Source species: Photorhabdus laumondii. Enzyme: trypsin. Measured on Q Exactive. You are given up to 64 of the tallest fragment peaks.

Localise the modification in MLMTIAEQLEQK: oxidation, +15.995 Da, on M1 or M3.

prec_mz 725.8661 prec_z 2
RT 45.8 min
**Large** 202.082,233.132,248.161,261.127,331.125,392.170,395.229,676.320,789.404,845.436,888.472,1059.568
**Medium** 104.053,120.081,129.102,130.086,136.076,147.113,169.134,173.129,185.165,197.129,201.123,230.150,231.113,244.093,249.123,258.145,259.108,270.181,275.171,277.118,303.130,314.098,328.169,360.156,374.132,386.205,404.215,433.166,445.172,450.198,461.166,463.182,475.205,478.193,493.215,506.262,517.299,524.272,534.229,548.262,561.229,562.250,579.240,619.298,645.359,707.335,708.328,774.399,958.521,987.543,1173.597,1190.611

Modification at M1 explains b2+ at 261.127 and y10+ at 1190.611; modification at M3 does not. The modification is on M1: M[Oxidation]LMTIAEQLEQK.

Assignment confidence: 99%
Peaks accounted for:
- 147.113: y1+
- 275.171: y2+
- 404.215: y3+
- 517.299: y4+
- 645.359: y5+
- 774.399: y6+
- 845.436: y7+
- 958.521: y8+
- 1059.568: y9+
- 1190.611: y10+
- 261.127: b2+
- 392.170: b3+
- 493.215: b4+
- 129.102: y1-H2O+
- 130.086: y1-NH3+
- 258.145: y2-NH3+
- 386.205: y3-H2O+
- 197.129: b2-CH4SO+
- 328.169: b3-CH4SO+
- 475.205: b4-H2O+
- 233.132: a2+
- 104.053: immonium M